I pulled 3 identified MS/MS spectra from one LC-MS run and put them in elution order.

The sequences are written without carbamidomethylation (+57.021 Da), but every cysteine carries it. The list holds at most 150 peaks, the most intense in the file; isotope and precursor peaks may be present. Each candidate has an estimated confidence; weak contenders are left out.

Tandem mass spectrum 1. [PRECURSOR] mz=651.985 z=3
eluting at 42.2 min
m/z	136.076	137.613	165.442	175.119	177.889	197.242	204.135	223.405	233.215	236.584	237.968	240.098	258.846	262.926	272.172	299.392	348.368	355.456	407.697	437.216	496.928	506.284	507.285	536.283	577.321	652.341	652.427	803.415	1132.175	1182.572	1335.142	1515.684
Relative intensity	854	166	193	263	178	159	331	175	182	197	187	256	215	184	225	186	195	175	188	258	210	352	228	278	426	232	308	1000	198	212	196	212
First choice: ADIHVVDTGENPEAPHPR
Estimated probability: 90%
Not ruled out: n/a
Calculated mass: 1952.9341 Da
Bond coverage: 7 of 17
Precursor neutral mass: 1952.933 Da
Interpreted peaks: 175.119 -> y1, 272.172 -> y2, 437.216 -> b4, 506.284 -> y4, 507.285 -> y4 13C, 536.283 -> b5, 577.321 -> y5, 803.415 -> y7

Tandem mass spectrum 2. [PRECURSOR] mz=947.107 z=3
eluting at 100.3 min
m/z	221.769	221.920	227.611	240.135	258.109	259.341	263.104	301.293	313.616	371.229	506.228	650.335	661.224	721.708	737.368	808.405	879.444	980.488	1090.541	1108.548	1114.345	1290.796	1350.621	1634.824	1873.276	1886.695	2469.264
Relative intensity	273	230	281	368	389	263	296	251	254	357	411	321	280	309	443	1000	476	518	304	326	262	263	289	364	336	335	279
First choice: EKLCYVALDFEQEM[Oxidation]STAASSSSLEK
Estimated probability: 90%
Not ruled out: n/a
Calculated mass: 2838.2939 Da
Bond coverage: 6 of 24
Precursor neutral mass: 2838.299 Da
Interpreted peaks: 240.135 -> b2-H2O, 371.229 -> b3, 650.335 -> y6, 737.368 -> y7, 808.405 -> y8, 879.444 -> y9, 980.488 -> y10

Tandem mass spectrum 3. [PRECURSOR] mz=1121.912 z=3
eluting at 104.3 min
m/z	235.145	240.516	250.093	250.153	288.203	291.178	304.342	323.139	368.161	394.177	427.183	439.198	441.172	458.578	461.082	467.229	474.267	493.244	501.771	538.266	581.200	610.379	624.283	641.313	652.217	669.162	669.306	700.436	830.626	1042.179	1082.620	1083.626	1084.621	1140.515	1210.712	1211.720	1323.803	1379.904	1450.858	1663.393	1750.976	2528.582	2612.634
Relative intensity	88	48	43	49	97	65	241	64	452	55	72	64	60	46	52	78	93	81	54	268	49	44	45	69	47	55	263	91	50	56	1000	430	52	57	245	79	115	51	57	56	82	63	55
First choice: GFYVAMVSTTVETNNPEAELKPGLDLLGEIR
Estimated probability: 90%
Not ruled out: n/a
Calculated mass: 3362.7068 Da
Bond coverage: 10 of 30
Precursor neutral mass: 3362.714 Da
Interpreted peaks: 288.203 -> y2, 368.161 -> b3, 427.183 -> internal PEAE, 467.229 -> b4, 474.267 -> y4, 538.266 -> b5, 641.313 -> a6, 669.306 -> b6, 700.436 -> y6, 1082.620 -> y10, 1083.626 -> y10 13C, 1084.621 -> y10 13C2, 1210.712 -> y11, 1211.720 -> y11 13C, 1323.803 -> y12

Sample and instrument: Proteins were cut into peptides with trypsin. MS instrument: Q Exactive.